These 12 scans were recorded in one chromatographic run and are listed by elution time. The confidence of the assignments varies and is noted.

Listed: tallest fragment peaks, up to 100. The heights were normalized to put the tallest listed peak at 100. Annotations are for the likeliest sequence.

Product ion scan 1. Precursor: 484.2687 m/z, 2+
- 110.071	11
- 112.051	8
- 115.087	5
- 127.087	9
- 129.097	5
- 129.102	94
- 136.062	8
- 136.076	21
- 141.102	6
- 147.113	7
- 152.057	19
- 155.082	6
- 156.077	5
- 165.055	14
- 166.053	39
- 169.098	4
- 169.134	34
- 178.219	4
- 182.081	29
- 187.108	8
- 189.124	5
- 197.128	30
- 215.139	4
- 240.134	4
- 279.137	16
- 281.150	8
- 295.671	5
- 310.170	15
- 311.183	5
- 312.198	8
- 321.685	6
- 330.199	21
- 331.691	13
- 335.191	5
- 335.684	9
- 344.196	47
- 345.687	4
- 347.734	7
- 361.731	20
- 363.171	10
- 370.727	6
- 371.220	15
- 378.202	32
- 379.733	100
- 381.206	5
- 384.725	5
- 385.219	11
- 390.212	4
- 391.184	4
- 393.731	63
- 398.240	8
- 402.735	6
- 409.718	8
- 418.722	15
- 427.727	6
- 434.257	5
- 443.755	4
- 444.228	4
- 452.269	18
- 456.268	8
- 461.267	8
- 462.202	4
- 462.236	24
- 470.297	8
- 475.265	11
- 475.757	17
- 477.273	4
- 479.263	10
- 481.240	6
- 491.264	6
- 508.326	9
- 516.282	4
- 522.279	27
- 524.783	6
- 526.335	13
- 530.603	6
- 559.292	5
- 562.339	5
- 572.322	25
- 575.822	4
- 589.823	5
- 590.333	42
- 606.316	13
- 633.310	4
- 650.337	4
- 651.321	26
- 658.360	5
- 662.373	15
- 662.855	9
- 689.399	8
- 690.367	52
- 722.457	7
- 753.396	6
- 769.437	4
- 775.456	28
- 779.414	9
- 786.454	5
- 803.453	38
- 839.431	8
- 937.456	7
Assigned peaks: 136.076: Y immonium; 182.081: y1; 281.150: y2; 295.671: b5++; 335.191: b6-H2O++; 335.684: b6-NH3++; 344.196: b6++; 363.171: b3; 378.202: y3; 384.725: b7-H2O++; 385.219: b7-NH3++; 393.731: b7++; 452.269: parent-CH4SO++; 462.236: SM[+15.9949]KV internal; 475.265: parent-H2O++; 475.757: parent-NH3++; 477.273: y4; 491.264: b4; 526.335: b5-CH4SO; 562.339: a5; 572.322: b5-H2O; 590.333: b5; 722.457: b7-CH4SO; 786.454: b7; 839.431: y7
Interpretation: KSM[+15.9949]KVPVY (0.95)
PTMs: oxidation on M3
Precursor error: +2.1 ppm
Bonds covered: 6 of 7
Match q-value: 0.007
Taxon: Homo sapiens
Stretches of unproven order: S2-M3

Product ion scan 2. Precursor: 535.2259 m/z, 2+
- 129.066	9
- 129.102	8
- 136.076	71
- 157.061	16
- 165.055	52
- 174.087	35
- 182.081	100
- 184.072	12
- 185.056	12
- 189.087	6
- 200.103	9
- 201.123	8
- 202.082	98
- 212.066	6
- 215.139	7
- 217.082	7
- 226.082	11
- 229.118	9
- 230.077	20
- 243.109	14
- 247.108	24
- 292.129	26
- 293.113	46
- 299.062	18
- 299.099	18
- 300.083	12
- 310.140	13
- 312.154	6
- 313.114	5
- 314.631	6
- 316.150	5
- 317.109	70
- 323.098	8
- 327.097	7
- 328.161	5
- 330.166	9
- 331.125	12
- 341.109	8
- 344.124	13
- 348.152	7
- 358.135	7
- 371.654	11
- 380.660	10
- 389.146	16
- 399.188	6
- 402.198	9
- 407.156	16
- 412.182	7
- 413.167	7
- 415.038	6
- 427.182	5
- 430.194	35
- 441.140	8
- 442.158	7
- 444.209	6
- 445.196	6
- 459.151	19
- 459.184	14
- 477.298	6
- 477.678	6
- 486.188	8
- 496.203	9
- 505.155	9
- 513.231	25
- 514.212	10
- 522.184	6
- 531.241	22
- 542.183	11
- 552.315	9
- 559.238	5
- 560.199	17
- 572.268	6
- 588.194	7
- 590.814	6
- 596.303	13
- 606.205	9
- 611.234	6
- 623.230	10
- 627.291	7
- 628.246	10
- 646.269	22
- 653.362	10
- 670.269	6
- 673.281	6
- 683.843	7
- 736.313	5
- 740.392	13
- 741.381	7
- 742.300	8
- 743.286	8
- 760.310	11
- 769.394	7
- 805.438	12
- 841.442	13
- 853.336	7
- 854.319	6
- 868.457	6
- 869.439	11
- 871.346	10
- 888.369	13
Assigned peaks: 136.076: Y immonium; 174.087: a2; 182.081: y1; 184.072: b2-H2O; 185.056: b2-NH3; 202.082: b2; 243.109: NAG internal; 292.129: y3-H2O; 299.099: b3-H2O; 300.083: b3-NH3; 310.140: y3; 312.154: DLT-H2O internal; 317.109: b3; 330.166: DLT internal; 407.156: y4-NH3; 444.209: DLTN internal; 445.196: DDLT internal; 646.269: b6; 736.313: y7-NH3; 742.300: b7-H2O; 743.286: b7-NH3; 760.310: b7; 871.346: b9-NH3; 888.369: b9
Interpretation: SNDDLTNAGY (0.60) / SNDLDTNAGY (0.20)

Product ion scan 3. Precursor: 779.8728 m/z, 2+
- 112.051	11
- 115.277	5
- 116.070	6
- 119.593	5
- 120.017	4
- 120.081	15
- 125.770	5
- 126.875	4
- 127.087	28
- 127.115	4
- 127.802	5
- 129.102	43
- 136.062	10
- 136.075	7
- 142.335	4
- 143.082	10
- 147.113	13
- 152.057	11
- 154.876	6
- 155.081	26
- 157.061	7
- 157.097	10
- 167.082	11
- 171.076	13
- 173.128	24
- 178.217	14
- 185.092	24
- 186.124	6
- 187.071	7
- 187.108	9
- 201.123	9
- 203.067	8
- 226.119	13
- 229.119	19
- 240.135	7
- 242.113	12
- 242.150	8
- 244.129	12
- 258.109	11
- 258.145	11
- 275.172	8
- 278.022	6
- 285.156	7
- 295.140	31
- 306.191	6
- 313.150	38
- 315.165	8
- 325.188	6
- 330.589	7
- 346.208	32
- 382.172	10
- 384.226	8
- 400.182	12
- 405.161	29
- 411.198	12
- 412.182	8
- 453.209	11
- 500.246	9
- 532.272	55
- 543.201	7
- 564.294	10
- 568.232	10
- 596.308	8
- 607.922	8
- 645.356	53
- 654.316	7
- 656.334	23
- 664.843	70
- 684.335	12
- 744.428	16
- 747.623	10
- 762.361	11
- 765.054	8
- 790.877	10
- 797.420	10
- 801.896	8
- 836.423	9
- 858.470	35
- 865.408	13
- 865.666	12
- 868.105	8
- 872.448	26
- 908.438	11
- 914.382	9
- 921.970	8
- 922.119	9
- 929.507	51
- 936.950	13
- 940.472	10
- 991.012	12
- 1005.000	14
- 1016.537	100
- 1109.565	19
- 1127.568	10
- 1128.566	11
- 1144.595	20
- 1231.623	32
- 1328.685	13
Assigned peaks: 129.102: y1-H2O; 147.113: y1; 203.067: a2; 258.109: GEA internal; 258.145: y2-NH3; 275.172: y2; 285.156: ANV internal; 295.140: PSQ-H2O internal; 313.150: PSQ internal; 346.208: y3; 384.226: NVLG internal; 400.182: PSQS internal; 532.272: y5; 543.201: b5; 564.294: y11-NH3++; 645.356: y6; 656.334: y13-NH3++; 664.843: y13++; 744.428: y7; 858.470: y8; 914.382: b9; 929.507: y9; 1016.537: y10; 1127.568: y11-NH3; 1128.566: y11-NH3 isotope; 1144.595: y11; 1231.623: y12; 1328.685: y13
Interpretation: DDPSQSANVLGEAQK (0.99)
PTMs: none
Precursor error: +2.5 ppm
Bonds covered: 12 of 14
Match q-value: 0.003
Taxon: Staphylococcus aureus
Stretches of unproven order: G11-E12

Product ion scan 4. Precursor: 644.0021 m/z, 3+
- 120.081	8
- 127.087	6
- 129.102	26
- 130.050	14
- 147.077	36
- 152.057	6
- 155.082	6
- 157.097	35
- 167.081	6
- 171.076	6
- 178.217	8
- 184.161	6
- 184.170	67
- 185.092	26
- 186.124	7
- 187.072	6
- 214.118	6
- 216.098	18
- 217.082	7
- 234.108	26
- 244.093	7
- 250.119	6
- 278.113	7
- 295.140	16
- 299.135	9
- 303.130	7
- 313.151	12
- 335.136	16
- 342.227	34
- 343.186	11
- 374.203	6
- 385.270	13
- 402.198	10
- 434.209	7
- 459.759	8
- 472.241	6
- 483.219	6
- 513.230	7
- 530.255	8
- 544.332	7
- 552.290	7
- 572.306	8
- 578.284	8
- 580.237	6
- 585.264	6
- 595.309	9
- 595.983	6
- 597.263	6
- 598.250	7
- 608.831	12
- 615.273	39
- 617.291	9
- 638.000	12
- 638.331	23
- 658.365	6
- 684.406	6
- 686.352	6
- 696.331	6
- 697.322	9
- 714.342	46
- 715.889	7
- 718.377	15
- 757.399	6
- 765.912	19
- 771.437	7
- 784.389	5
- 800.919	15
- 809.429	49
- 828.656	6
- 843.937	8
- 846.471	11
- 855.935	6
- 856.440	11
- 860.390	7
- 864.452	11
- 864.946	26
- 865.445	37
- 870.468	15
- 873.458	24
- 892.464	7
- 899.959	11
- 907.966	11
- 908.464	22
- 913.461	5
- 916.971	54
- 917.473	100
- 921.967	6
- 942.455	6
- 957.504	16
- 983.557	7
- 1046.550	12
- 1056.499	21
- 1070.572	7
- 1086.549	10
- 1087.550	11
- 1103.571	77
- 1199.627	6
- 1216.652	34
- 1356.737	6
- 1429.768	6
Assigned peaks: 130.050: y1-NH3; 147.077: y1; 157.097: a2; 167.081: b2-H2O; 185.092: b2; 186.124: NV-CO internal; 187.072: GE internal; 214.118: NV internal; 216.098: y2-H2O; 217.082: y2-NH3; 234.108: y2; 244.093: NE internal; 295.140: b3-H2O; 303.130: SQS internal; 313.151: b3; 402.198: STNV internal; 483.219: b5-H2O; 552.290: y10++; 597.263: b6-H2O; 598.250: b6-NH3; 608.831: y11++; 615.273: b6; 638.000: parent-H2O+++; 638.331: parent-NH3+++; 658.365: y12++; 686.352: a7; 696.331: b7-H2O; 697.322: b7-NH3; 714.342: b7; 718.377: y6; 757.399: y14-NH3++; 765.912: y14++; 800.919: y15-NH3++; 809.429: y15++; 846.471: y7; 864.452: y16-H2O++; 864.946: y16-NH3++; 865.445: y16-NH3++ isotope; 873.458: y16++; 892.464: b17++; 907.966: y17-H2O++; 908.464: y17-NH3++; 916.971: y17++; 917.473: y17++ isotope; 1046.550: y9; 1086.549: y10-NH3; 1087.550: y10-NH3 isotope; 1103.571: y10; 1199.627: y11-NH3; 1216.652: y11; 1429.768: y13
Interpretation: PSQSTNVLGEAKKLNESQ (0.99)
PTMs: none
Precursor error: +2.1 ppm
Bonds covered: 13 of 17
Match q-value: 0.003
Taxon: Staphylococcus aureus
Stretches of unproven order: E10-A11, K13-E16

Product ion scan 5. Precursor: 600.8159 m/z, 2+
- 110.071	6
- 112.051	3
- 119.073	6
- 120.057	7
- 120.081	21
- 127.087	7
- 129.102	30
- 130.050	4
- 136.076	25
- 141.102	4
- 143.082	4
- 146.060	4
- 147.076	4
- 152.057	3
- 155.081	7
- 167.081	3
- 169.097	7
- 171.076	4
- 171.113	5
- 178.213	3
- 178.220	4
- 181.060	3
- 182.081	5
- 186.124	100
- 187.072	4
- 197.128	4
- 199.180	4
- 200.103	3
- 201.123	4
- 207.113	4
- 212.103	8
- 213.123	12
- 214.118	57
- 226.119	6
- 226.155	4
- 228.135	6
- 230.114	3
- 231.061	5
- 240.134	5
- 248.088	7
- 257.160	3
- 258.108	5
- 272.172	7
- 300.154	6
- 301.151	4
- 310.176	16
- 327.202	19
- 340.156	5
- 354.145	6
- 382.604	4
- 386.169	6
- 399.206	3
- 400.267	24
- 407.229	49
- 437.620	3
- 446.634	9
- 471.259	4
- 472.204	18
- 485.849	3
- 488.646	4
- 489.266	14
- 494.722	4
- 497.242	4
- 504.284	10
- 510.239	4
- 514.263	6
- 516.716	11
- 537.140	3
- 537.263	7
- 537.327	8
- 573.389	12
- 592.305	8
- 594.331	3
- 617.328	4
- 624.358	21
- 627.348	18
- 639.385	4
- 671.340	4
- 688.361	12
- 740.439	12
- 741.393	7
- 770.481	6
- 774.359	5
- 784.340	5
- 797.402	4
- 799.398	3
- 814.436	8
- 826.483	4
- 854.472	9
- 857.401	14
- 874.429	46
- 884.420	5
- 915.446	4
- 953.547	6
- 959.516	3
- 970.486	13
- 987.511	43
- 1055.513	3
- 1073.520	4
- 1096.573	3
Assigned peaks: 186.124: a2; 214.118: b2; 231.061: y2-NH3; 248.088: y2; 258.108: GEA internal; 300.154: LGE internal; 310.176: b3-NH3; 327.202: b3; 386.169: GEAQ internal; 471.259: y4-H2O; 489.266: y4; 592.305: parent-NH3++; 617.328: y5; 671.340: y6-NH3; 688.361: y6; 799.398: y7-H2O; 857.401: y8-NH3; 874.429: y8; 953.547: b9; 970.486: y9-NH3; 987.511: y9
Interpretation: NVLGEAQKLND (0.95)
PTMs: none
Precursor error: +2.2 ppm
Bonds covered: 6 of 10
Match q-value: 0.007
Taxon: Staphylococcus aureus
Stretches of unproven order: N1-V2, G4-E5, K8-L9, N10-D11

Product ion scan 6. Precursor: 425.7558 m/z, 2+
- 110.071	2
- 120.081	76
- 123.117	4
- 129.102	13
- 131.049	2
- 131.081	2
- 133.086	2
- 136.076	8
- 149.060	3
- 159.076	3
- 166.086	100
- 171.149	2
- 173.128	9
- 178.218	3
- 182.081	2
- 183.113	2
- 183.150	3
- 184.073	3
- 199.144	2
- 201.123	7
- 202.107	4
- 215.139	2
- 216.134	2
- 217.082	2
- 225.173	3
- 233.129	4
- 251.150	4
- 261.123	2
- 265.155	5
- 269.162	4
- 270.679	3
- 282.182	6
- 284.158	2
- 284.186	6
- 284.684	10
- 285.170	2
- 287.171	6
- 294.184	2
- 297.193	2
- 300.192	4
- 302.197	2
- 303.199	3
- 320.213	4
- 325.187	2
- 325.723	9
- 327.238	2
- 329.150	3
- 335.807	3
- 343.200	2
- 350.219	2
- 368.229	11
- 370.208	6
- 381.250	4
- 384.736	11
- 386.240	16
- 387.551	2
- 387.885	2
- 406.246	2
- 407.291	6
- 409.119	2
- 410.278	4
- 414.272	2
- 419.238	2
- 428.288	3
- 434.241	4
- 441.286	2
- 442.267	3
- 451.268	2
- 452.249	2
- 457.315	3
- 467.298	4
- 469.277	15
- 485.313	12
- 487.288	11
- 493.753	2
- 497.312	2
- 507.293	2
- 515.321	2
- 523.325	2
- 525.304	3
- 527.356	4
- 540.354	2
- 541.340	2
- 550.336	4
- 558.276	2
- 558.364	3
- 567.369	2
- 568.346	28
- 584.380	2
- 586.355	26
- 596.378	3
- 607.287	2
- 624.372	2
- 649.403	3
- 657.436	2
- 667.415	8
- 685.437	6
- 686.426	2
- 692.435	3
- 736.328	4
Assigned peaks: 120.081: F immonium; 131.081: a2; 159.076: b2; 166.086: y1; 171.149: VV-CO internal; 173.128: VT-CO internal; 183.113: VT-H2O internal; 199.144: VV internal; 201.123: VT internal; 216.134: SK internal; 265.155: y2; 269.162: b3-H2O; 282.182: VVT-H2O internal; 285.170: b6-NH3++; 287.171: b3; 300.192: VVT internal; 327.238: KVV internal; 368.229: b4-H2O; 386.240: b4; 414.272: SKVV internal; 428.288: KVVT internal; 457.315: a5; 467.298: b5-H2O; 485.313: b5; 558.364: a6; 568.346: b6-H2O; 586.355: b6; 667.415: b7-H2O; 692.435: y6
Interpretation: ASKVVTVF (0.90)
PTMs: none
Precursor error: +1.2 ppm
Bonds covered: 6 of 7
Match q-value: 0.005
Taxon: Homo sapiens
Stretches of unproven order: A1-S2

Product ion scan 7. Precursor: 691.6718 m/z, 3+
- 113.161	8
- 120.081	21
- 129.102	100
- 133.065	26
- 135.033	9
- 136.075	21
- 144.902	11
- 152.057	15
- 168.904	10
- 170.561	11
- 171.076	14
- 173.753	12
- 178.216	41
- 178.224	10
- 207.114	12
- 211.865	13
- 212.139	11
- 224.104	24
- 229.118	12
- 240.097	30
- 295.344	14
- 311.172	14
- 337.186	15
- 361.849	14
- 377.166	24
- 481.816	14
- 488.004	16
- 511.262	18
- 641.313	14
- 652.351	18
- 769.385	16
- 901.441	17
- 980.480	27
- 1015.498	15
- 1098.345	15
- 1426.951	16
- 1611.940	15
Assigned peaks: no ion series assigned
Interpretation: unassigned

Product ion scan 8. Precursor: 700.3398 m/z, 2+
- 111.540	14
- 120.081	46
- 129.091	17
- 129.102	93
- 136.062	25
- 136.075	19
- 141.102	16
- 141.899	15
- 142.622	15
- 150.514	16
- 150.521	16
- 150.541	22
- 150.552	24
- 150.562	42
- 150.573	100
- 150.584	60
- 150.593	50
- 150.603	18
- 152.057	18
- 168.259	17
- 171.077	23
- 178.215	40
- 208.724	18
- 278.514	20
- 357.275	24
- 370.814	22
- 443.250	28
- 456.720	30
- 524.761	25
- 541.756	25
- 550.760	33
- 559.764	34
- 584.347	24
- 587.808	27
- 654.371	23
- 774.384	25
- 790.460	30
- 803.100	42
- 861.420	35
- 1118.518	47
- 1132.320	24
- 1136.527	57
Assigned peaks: no ion series assigned
Interpretation: none found

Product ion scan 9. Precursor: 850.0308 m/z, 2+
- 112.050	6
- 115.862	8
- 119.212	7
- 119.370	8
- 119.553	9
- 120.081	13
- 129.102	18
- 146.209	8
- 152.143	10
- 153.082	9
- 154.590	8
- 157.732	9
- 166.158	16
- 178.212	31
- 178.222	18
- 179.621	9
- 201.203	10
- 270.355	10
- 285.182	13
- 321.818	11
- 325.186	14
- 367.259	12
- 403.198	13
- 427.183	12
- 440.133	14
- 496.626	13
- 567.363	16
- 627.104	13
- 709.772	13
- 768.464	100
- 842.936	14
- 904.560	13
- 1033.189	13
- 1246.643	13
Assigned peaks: no ion series assigned
Interpretation: unidentified

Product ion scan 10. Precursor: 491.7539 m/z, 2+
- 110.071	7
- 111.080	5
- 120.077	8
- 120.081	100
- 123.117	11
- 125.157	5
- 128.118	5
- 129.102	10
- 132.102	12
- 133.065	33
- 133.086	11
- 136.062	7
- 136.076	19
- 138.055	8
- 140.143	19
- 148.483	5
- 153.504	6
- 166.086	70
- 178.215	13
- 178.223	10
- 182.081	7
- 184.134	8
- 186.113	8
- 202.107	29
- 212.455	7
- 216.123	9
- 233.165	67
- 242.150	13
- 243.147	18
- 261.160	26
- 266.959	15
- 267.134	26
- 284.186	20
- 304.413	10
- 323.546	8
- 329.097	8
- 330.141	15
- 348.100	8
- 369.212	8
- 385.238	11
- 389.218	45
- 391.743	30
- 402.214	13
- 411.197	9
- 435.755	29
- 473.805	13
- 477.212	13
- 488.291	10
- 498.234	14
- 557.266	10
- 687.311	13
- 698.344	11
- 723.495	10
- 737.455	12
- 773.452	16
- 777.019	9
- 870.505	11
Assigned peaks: 120.081: F immonium; 166.086: y1; 233.165: a2; 243.147: b2-H2O; 261.160: b2; 267.134: y2; 330.141: GGNT internal; 389.218: b3; 477.212: y5-H2O; 488.291: b4
Interpretation: FLQVGGNTF (0.85)
PTMs: none
Precursor error: +1.3 ppm
Bonds covered: 5 of 8
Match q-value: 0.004
Taxon: Homo sapiens
Stretches of unproven order: F1-L2, G5-N7

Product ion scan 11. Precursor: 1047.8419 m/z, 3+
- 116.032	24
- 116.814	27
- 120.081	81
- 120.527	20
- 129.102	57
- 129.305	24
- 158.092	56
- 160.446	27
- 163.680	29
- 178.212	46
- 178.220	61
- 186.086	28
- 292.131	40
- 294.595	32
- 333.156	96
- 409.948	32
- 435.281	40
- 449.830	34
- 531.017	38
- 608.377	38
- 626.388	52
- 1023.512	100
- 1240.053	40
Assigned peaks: no ion series assigned
Interpretation: no reliable match

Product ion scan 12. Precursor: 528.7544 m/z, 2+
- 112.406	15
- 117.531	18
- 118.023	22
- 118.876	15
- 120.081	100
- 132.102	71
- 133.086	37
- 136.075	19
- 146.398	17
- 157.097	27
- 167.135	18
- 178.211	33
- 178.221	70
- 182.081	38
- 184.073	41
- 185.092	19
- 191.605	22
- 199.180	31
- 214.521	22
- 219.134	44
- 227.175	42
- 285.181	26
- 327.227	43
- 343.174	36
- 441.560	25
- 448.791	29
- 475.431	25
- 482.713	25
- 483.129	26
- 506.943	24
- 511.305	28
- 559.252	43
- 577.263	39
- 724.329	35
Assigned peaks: 120.081: F immonium; 132.102: y1; 157.097: a2; 185.092: b2; 219.134: y2; 559.252: b6-H2O; 577.263: b6; 724.329: b7
Interpretation: SPFSSAFNSL (0.95)
PTMs: none
Precursor error: +1.8 ppm
Bonds covered: 5 of 9
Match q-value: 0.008
Taxon: Homo sapiens
Stretches of unproven order: S1-P2, F3-A6

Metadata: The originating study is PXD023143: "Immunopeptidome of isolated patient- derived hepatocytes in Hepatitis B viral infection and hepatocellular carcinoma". Sample source (organism): Homo sapiens. Experimental condition: extract: HLA-I bound peptides (immunoprecipitation). Was there a digestion step? No, the peptides were measured without protease treatment. Note that the data were acquired on Orbitrap Fusion Lumos with HCD fragmentation.